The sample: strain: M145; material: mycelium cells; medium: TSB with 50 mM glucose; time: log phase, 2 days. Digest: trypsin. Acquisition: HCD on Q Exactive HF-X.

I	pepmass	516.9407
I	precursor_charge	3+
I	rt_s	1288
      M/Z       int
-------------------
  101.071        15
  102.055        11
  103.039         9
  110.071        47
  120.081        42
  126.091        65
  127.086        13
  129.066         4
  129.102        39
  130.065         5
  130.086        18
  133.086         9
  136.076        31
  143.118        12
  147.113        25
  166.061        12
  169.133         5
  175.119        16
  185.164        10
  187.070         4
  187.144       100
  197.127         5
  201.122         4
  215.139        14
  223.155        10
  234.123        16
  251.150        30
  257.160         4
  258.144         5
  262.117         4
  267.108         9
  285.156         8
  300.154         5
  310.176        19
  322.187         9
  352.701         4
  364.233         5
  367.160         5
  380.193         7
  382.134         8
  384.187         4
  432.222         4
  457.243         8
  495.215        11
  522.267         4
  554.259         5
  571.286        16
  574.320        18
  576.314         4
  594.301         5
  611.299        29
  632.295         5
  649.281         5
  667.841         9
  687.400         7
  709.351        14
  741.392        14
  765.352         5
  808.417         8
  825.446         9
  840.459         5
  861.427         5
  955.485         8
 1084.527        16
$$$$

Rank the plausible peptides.
TLLHEDVK(ac)NFYK (0.99)

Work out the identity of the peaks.
mz,ion
147.113,y1 +K
310.176,y2 +Y
457.243,y3 +F
571.286,y4 +N
741.392,y5 +K(ac)
840.459,y6 +V
955.485,y7 +D
1084.527,y8 +E
611.299,y9^2 +H
667.841,y10^2 +L
215.139,b2 +TL
709.351,b6
808.417,b7 +V
129.102,y1-H2O
130.086,y1-NH3
554.259,y4-NH3
197.127,b2-H2O
576.314,b5-H2O
187.144,a2
223.155,LH-CO internal
234.123,NF-CO internal
251.150,LH internal
257.160,K(ac)N-CO internal
262.117,NF internal
267.108,HE internal
285.156,K(ac)N internal
364.233,LLH internal
380.193,LHE internal
382.134,HED internal
432.222,K(ac)NF internal
102.055,Imm-E
110.071,Imm-H
120.081,Imm-F
126.091,Imm-K(ac)-NH3
136.076,Imm-Y
143.118,Imm-K(ac)

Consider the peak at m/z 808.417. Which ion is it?
m/z: 808.417 | Ion: b7 | Description: the first 7 residues (TLLHEDV), charge 1+

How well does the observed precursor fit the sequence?
We calculate m/z 516.9401, so the error is +1.2 ppm.